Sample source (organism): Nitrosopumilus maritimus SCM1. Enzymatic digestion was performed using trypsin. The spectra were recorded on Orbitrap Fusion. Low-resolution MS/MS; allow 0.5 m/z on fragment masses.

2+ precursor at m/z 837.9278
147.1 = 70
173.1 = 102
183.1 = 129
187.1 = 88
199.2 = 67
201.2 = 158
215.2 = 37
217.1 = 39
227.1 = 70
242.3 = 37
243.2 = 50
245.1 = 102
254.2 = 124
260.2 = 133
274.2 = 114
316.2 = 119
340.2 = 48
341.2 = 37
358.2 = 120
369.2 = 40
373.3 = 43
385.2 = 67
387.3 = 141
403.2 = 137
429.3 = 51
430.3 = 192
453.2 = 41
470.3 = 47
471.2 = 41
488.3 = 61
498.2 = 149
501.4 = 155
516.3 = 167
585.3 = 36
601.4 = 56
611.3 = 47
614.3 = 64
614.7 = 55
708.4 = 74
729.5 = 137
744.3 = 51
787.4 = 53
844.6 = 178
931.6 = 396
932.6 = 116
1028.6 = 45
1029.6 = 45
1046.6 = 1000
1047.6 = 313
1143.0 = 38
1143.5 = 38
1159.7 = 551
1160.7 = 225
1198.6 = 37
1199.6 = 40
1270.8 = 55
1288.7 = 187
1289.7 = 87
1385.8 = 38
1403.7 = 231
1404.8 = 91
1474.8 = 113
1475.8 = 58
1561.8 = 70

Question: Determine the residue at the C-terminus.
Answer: Residue: lysine (K).

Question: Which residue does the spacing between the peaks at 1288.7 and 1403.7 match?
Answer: The difference is 115.0, which corresponds to aspartate (D), residue mass 115.0.

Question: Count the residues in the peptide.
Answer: The peptide is 16 residues long.

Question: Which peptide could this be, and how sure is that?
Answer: LSADELDSDDLAGLLK
Conf.: very strong, 99%

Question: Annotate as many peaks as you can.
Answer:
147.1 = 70 y1
173.1 = 102 a2
183.1 = 129 b2-H2O
187.1 = 88 n/a
199.2 = 67 n/a
201.2 = 158 b2
215.2 = 37 n/a
217.1 = 39 n/a
227.1 = 70 n/a
242.3 = 37 y2-H2O
243.2 = 50 y2-NH3
245.1 = 102 n/a
254.2 = 124 b3-H2O
260.2 = 133 y2
274.2 = 114 n/a
316.2 = 119 n/a
340.2 = 48 n/a
341.2 = 37 n/a
358.2 = 120 n/a
369.2 = 40 b4-H2O
373.3 = 43 y3
385.2 = 67 n/a
387.3 = 141 b4
403.2 = 137 n/a
429.3 = 51 n/a
430.3 = 192 y4
453.2 = 41 n/a
470.3 = 47 n/a
471.2 = 41 n/a
488.3 = 61 a5
498.2 = 149 b5-H2O
501.4 = 155 y5
516.3 = 167 b5
585.3 = 36 n/a
601.4 = 56 a6
611.3 = 47 b6-H2O
614.3 = 64 n/a
614.7 = 55 y6
708.4 = 74 n/a
729.5 = 137 y7
744.3 = 51 b7
787.4 = 53 n/a
844.6 = 178 y8
931.6 = 396 y9
932.6 = 116 y9 isotope
1028.6 = 45 y10-H2O
1029.6 = 45 n/a
1046.6 = 1000 y10
1047.6 = 313 y10 isotope
1143.0 = 38 n/a
1143.5 = 38 n/a
1159.7 = 551 y11
1160.7 = 225 y11 isotope
1198.6 = 37 n/a
1199.6 = 40 n/a
1270.8 = 55 y12-H2O
1288.7 = 187 y12
1289.7 = 87 y12 isotope
1385.8 = 38 y13-H2O
1403.7 = 231 y13
1404.8 = 91 y13 isotope
1474.8 = 113 y14
1475.8 = 58 y14 isotope
1561.8 = 70 y15

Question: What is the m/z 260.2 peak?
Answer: m/z 260.2 is labelled y2, which refers to the last 2 residues (LK), charge 1+.

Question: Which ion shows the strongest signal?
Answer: The ion y10 gives the peak at m/z 1046.6; it corresponds to the last 10 residues (DSDDLAGLLK), charge 1+.

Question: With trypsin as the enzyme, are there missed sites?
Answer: Missed cleavages: none.

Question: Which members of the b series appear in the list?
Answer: b2, b4, b5 and b7.